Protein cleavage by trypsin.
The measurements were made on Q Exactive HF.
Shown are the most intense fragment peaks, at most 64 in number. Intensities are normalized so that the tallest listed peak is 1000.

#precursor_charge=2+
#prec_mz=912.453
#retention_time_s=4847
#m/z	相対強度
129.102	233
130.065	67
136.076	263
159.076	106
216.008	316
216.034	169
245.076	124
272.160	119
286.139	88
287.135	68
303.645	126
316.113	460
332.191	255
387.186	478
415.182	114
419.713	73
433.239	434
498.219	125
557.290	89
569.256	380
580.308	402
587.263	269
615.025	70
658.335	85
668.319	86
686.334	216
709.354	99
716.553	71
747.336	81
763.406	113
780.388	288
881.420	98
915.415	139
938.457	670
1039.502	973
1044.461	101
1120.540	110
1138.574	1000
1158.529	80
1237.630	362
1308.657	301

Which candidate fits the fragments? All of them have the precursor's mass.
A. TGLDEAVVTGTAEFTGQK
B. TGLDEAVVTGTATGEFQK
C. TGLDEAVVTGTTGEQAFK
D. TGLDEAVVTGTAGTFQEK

A.

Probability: 99%
Fragment matches:
y3 332.191
y4 433.239
y5 580.308
y6 709.354
y7 780.388
y8 881.420
y9 938.457
y10 1039.502
y11 1138.574
y12 1237.630
y13 1308.657
b2 159.076
b3 272.160
b4 387.186
b6 587.263
b7 686.334
y1-H2O 129.102
b5-H2O 498.219
b6-H2O 569.256
b7-H2O 668.319
a7 658.335
int. DE 245.076
int. GLD 286.139
int. TGQ 287.135
int. DEA 316.113
int. GLDE 415.182